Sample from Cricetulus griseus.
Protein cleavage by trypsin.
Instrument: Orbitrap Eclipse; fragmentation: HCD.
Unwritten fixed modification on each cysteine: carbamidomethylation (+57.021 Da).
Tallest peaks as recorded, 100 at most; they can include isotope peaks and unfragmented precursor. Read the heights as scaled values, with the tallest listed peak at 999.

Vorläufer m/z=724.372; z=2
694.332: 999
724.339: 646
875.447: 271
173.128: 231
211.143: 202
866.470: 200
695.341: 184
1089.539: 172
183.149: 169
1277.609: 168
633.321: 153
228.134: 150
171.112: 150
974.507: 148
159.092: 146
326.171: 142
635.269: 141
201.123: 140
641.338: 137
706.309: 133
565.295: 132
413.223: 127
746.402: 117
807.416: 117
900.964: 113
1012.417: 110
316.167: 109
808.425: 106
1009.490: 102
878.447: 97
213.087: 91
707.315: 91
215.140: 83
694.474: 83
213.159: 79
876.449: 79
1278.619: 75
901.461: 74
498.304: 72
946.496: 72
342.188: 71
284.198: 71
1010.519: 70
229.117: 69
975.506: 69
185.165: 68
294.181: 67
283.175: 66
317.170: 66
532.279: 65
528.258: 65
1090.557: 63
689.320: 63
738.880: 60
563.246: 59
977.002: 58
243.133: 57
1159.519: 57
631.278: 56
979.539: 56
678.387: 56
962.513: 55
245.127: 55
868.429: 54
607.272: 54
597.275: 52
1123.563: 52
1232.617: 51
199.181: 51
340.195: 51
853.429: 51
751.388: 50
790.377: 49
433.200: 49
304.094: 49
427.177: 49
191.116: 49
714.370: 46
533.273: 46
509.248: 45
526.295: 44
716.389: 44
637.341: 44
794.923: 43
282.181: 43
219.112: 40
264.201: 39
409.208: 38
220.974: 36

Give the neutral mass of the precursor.
1446.729 Da = 2 × (m/z − 1.00728).

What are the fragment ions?
m/z 340.195: y3 +HAL
m/z 597.275: y5 +PC
m/z 694.332: y6 +P
m/z 807.416: y7 +L
m/z 878.447: y8 +A
m/z 1009.490: y9 +M
m/z 229.117: b2 +DL
m/z 326.171: b3 +P
m/z 641.338: b6 +LMA
m/z 1090.557: b10-H2O
m/z 201.123: a2
m/z 282.181: int. ALP
m/z 316.167: int. LMA
m/z 413.223: int. PLMA
m/z 695.341: y6 M+1
m/z 808.425: y7 M+1

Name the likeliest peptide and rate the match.
DLPLMALPPCHAL
Match confidence: 99%

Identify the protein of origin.
Thymidylate synthase (H671_2g7347, A0A061ICZ5), residues 209 to 221 (not unique: other genes encoding it, 1).